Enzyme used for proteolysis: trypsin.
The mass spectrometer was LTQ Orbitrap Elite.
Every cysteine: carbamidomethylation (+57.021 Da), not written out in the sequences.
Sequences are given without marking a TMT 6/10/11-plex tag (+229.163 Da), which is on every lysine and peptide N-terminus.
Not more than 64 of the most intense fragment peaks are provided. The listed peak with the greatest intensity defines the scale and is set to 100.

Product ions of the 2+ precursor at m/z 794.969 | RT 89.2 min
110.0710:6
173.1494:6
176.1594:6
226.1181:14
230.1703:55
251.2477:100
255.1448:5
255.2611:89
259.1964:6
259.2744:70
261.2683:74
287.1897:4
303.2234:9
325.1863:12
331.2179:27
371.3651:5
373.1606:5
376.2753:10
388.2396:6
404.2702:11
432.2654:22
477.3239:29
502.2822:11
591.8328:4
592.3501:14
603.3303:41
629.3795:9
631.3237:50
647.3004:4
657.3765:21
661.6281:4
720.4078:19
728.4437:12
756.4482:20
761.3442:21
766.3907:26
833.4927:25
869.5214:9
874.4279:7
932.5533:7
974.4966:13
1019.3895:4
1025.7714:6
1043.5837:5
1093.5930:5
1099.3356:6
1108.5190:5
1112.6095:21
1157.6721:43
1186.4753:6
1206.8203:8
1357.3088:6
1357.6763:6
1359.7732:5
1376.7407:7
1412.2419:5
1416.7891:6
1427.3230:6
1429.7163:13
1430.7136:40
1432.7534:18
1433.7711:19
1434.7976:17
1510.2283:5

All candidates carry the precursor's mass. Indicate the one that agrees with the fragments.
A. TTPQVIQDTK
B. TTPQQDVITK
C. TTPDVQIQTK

A; TTPQVIQDTK.

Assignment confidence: firm
Ions assigned:
m/z 376.2753: y1
m/z 477.3239: y2
m/z 592.3501: y3
m/z 720.4078: y4
m/z 833.4927: y5
m/z 932.5533: y6
m/z 1157.6721: y8
m/z 331.2179: b1
m/z 432.2654: b2
m/z 657.3765: b4
m/z 756.4482: b5
m/z 869.5214: b6
m/z 1112.6095: b8
m/z 1043.5837: y7-NH3
m/z 303.2234: a1
m/z 404.2702: a2
m/z 629.3795: a4
m/z 325.1863: int PQV
m/z 230.1703: intact tag